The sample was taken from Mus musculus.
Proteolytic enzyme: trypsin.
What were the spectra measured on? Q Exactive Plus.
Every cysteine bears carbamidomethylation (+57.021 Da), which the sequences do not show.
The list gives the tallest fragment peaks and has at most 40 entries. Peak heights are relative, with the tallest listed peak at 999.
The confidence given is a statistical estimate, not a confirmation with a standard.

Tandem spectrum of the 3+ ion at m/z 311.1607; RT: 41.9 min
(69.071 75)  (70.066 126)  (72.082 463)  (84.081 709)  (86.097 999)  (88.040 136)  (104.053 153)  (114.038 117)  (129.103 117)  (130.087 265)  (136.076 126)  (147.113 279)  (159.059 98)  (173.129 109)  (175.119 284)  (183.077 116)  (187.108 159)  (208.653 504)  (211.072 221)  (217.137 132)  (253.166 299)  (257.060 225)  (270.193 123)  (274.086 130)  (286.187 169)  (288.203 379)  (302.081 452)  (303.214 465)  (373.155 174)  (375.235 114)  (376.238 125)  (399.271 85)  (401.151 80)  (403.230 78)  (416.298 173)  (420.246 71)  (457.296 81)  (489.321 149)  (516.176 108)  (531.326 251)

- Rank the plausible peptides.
  (+42.01)-M(+15.99)NPDLRK
Confidence: 0.99

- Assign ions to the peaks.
  86.097 -> imm L/I | 84.081 -> imm K-17 | 208.653 -> y3^2+ | 303.214 -> y2 | 147.113 -> y1 | 130.087 -> y1-17 | 531.326 -> y4 | 373.155 -> a3 | 416.298 -> y3 | 286.187 -> y2-17 | 104.053 -> imm M | 88.040 -> imm D | 70.066 -> imm P | 270.193 -> internal LR | 129.103 -> y1-18 | 516.176 -> b4 | 399.271 -> y3-17 | 401.151 -> b3